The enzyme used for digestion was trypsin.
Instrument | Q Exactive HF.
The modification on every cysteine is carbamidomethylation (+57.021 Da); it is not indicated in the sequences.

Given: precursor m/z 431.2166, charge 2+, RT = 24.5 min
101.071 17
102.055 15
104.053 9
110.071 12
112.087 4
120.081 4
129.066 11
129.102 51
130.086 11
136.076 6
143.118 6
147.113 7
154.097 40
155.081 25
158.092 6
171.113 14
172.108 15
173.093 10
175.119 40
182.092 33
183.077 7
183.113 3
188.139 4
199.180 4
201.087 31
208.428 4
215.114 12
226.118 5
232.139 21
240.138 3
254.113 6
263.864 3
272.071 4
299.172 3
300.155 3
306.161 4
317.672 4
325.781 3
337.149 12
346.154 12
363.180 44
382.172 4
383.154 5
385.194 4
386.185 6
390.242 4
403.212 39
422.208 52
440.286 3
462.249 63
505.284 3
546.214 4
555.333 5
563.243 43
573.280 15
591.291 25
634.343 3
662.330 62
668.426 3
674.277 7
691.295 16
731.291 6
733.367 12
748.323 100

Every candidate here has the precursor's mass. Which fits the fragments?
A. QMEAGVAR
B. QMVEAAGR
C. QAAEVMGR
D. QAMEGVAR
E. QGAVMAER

Option C. Number of matched b and y ions: 2 for A, 3 for B, 7 for C, 3 for D and 2 for E.

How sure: near certain, 99%
Peak annotations:
  462.249 y4
  662.330 y6
  422.208 precursor-H2O^2
  363.180 y3
  175.119 y1
  182.092 b2-H2O
  201.087 internal AE
  591.291 y5
  232.139 y2
  101.071 a1
  172.108 a2
  102.055 imm. E
  573.280 y5-H2O
  215.114 y2-NH3
  733.367 y7
  346.154 y3-NH3
  173.093 internal AE-CO
  104.053 imm. M
  183.077 b2-NH3
  254.113 b3-NH3
  158.092 y1-NH3
  383.154 b4-NH3
  382.172 b4-H2O
  112.087 imm. R-NH3
  300.155 internal AEV